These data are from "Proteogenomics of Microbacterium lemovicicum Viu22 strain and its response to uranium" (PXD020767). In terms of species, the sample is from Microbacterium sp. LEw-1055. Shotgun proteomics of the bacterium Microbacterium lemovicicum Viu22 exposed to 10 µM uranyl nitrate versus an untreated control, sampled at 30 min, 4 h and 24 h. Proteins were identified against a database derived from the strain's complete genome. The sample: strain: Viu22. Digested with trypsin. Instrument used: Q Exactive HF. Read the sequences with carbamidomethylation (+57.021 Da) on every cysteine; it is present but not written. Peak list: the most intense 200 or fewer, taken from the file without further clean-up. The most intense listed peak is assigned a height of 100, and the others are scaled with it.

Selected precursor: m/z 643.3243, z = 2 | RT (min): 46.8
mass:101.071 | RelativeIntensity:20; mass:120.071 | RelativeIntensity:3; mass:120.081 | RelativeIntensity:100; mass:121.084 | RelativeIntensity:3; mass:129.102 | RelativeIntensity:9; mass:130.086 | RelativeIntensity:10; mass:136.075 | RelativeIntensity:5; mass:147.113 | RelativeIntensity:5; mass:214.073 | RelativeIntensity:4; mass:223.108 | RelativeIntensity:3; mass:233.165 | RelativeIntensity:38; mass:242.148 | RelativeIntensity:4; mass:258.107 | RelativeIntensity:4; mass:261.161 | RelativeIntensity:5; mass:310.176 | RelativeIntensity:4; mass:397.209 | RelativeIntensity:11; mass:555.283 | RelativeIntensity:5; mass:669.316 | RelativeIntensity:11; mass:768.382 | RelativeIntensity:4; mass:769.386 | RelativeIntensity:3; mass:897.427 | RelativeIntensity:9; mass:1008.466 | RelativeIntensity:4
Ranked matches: {"FLQEVNGTSYK": "99%"}
Modifications: none
Molecular formula: C58H88N14O19
Monoisotopic mass: 1284.6350 Da
Precursor mass error: -0.8 ppm
Intensity explained: 96%
Bonds covered: 8 of 10
Order not shown by the fragments: F1-L2, G7-T8
Interpreted peaks:
ion	m/z
imm F	120.081
a2	233.165
imm Q	101.071
y6	669.316
y3	397.209
y1-NH3	130.086
y1-H2O	129.102
y8	897.427
b2	261.161
y5	555.283
y1	147.113
imm Y	136.075
y2	310.176
y7	768.382
internal-LQ	242.148
internal-QE	258.107
y9-NH3	1008.466
y7 isotope	769.386
imm F isotope	121.084